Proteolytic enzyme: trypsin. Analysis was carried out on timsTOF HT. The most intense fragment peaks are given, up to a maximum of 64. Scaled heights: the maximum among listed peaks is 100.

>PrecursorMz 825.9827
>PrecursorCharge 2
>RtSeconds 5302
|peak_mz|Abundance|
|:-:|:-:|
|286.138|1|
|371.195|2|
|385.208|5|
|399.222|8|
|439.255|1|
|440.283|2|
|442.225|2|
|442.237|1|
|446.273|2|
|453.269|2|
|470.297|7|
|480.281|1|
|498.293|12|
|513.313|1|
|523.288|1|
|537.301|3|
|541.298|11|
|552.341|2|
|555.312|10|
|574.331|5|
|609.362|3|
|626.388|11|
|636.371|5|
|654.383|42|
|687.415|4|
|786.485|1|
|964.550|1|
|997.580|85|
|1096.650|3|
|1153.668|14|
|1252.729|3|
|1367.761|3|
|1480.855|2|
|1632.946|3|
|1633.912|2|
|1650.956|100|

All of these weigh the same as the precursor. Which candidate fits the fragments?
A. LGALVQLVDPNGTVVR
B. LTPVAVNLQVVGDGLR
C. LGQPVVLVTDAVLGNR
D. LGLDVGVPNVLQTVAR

D.

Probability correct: 0.99
Matched peaks:
- 1650.956: precursor
- 997.580: y9
- 654.383: b7
- 1153.668: y11
- 498.293: b5
- 626.388: a7
- 555.312: b6
- 399.222: b4
- 470.297: a5
- 574.331: y5
- 636.371: b7-H2O
- 385.208: internal GLDV
- 687.415: y6
- 537.301: b6-H2O
- 1096.650: y10
- 1252.729: y12
- 1367.761: y13
- 446.273: y4
- 371.195: internal DVGV
- 1480.855: y14
- 286.138: internal GLD
- 964.550: b10
- 786.485: y7
- 480.281: b5-H2O